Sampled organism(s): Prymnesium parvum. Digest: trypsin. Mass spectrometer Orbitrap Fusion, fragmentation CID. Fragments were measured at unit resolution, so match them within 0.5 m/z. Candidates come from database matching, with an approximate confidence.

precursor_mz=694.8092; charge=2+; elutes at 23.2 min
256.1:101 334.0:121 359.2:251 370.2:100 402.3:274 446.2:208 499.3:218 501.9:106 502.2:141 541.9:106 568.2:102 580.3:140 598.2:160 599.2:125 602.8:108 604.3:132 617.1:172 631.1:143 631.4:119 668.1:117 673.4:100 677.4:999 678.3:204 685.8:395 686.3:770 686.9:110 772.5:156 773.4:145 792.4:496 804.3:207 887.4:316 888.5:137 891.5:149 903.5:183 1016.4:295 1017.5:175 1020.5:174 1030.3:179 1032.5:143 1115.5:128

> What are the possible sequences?
GSEVEDPQTSPDK, 99%

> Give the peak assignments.
prec-H2O++ 685.8
y8+ 887.4
y9+ 1016.4
y3+ 359.2
y4+ 446.2
b10+ 1030.3
y9+ iso1 1017.5
b6+ 617.1
y7+ 772.5
b5+ 502.2
y8+ iso1 888.5
y10+ 1115.5
b3-H2O+ 256.1

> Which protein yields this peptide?
Protein kinase domain-containing protein (AB1Y20_017668, A0AB34JP28), residues 641 to 653.

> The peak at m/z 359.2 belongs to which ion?
m/z 359.2 is assigned as y3+, that is, the last 3 residues (PDK), charge 1+.

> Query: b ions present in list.
b5, b6 and b10.